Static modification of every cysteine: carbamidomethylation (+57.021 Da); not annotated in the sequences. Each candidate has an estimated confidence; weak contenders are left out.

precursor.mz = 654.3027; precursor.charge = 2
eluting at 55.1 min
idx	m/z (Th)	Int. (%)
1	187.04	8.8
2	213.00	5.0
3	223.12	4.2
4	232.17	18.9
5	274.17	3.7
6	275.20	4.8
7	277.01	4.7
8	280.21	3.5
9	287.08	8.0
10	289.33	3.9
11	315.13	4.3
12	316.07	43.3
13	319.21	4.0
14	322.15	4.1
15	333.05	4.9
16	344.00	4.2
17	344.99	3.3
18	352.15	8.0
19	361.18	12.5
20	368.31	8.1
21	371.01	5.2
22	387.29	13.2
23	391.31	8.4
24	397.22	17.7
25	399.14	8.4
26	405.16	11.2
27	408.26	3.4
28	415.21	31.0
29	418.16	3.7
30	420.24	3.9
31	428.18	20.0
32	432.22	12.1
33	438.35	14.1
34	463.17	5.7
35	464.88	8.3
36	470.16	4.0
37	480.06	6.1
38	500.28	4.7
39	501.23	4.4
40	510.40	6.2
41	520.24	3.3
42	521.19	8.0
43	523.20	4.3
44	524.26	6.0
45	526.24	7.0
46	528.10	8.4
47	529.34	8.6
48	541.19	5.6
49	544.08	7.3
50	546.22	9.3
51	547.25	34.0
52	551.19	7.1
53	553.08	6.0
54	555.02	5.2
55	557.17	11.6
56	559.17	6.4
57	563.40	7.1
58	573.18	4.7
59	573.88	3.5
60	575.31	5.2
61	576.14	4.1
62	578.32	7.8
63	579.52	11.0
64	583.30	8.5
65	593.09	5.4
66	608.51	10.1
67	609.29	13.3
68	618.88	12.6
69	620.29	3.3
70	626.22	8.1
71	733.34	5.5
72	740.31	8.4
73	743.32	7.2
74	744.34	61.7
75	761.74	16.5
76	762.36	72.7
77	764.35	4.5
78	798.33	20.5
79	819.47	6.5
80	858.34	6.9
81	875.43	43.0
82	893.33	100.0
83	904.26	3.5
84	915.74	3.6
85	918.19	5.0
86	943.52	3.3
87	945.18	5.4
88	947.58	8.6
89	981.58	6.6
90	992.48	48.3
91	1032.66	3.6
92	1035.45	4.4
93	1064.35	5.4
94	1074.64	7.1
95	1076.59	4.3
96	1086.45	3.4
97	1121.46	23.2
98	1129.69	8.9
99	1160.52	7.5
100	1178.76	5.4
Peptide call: SVEVMNTDAEGR, secure, 99%
Chemical formula: C51H86N16O22S
Calculated mass: 1306.5823 Da
Error: +6.5 ppm
Share of listed intensity explained: 50%
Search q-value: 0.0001
Observed mass: 1306.591 Da
Residues the ladder does not order: S1-V2, N6-T7, G11-R12
Fragment assignments: 232.17 = y2, 361.18 = y3, 432.22 = y4, 547.25 = y5, 762.36 = y7, 893.33 = y8, 992.48 = y9, 1121.46 = y10, 187.04 = b2, 316.07 = b3, 415.21 = b4, 546.22 = b5, 1076.59 = b10, 438.35 = y8-H2O 2+, 397.22 = b4-H2O, 528.10 = b5-H2O, 743.32 = b7-H2O, 858.34 = b8-H2O, 387.29 = a4, 733.34 = a7, 744.34 = b7-NH3 or y7-H2O

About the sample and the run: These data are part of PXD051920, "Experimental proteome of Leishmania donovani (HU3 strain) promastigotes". The sample was sourced from Leishmania donovani. Experimental condition: strain: HU3; material: promastigote cells; time: mid-logarithmic growth phase; medium: RPMI with 10% fetal bovine serum and hemin. Cleavage enzyme: trypsin. Which instrument? LTQ Orbitrap Velos. Low-resolution MS/MS; allow 0.5 m/z on fragment masses.